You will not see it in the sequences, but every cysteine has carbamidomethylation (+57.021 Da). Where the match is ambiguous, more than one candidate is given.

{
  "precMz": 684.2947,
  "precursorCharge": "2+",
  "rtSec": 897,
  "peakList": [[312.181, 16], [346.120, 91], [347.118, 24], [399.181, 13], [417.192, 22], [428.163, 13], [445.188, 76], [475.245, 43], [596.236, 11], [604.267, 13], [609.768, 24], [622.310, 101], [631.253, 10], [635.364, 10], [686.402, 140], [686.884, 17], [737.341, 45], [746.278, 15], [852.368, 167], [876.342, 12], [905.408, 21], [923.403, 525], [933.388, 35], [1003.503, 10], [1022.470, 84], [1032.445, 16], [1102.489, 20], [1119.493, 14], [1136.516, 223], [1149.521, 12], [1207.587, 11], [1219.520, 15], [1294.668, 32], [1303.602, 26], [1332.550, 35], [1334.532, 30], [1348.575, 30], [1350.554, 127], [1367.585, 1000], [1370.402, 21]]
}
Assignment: CANVADDFYHR, 0.99
PTMs: only the fixed ones | Molecular formula: C58H82N18O19S | Calculated monoisotopic mass: 1366.5724 Da | Mass error: +1.8 ppm | Intensity explained: 78% | Measured neutral mass: 1366.575 Da | Order not fixed by the main ion series: C1-A2, H10-R11
Ion assignments: 312.181 (y2) | 475.245 (y3) | 622.310 (y4) | 737.341 (y5) | 852.368 (y6) | 923.403 (y7) | 1022.470 (y8) | 1136.516 (y9) | 346.120 (b3) | 445.188 (b4) | 631.253 (b6) | 746.278 (b7) | 1119.493 (y9-NH3) | 428.163 (b4-NH3) | 417.192 (a4) | 1367.585 (prec)

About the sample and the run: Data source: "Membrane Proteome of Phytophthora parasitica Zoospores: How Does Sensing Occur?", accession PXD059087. The sample is from Phytophthora nicotianae. The sample: material: zoospore flagella membrane fraction; time: zoospore stage; medium: V8 liquid medium, then 2% water agar for 7 days, zoospores released in water; extract: membrane-enriched (Mem-PER), SDS-PAGE gel band in-gel tryptic digest. Proteolytic enzyme: trypsin. The spectra were recorded on timsTOF Pro.